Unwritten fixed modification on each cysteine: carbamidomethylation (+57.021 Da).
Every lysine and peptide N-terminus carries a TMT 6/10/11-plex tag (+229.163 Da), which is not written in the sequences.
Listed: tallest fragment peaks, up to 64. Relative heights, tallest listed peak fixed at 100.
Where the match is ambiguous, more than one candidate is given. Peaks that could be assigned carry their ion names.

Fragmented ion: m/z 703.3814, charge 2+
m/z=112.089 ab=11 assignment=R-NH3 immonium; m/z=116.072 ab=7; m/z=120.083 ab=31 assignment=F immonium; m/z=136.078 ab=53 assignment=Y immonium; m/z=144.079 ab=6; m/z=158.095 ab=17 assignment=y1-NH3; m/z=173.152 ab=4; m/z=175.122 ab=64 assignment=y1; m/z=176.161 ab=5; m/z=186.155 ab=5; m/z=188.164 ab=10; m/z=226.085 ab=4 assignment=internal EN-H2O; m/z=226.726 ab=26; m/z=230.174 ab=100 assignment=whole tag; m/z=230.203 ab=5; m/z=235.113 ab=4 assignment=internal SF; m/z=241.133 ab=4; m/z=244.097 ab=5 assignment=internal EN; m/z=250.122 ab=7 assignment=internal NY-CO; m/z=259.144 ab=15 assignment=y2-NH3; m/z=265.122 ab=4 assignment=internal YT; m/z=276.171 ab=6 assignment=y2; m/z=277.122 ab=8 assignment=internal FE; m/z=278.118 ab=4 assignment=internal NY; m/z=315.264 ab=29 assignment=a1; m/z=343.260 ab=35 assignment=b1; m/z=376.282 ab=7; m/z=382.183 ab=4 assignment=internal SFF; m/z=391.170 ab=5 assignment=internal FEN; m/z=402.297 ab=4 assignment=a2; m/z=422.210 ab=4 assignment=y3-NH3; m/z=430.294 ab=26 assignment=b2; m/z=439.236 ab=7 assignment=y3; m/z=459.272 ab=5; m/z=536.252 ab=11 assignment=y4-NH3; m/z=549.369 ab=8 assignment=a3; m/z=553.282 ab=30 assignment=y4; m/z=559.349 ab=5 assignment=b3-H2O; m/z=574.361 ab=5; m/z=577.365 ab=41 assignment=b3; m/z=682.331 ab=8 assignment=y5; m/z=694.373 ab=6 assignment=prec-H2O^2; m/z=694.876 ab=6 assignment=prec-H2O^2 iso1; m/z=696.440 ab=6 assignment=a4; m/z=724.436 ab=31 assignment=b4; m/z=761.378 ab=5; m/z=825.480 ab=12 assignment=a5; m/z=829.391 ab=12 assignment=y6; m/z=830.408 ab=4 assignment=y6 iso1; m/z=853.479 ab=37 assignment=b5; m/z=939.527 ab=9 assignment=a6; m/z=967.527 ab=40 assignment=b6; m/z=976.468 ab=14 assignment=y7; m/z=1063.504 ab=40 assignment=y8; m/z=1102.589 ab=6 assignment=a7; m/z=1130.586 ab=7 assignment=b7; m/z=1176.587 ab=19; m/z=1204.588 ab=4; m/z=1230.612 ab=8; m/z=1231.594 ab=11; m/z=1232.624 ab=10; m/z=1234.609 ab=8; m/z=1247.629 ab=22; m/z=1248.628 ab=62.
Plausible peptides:
1) LSFFENYTR (0.99)
Mass error: +17.2 ppm
Intensity explained: 77%
Bonds covered: 8 of 8
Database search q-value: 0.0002
Stretches of unproven order: none

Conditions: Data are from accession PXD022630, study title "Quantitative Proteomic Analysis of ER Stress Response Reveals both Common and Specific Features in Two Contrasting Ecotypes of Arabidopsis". The biological source of the sample is Arabidopsis thaliana. Sample conditions: material: whole seedlings. The peptides come from proteins digested with trypsin. Tandem mass spectra were obtained on Q Exactive by means of HCD fragmentation.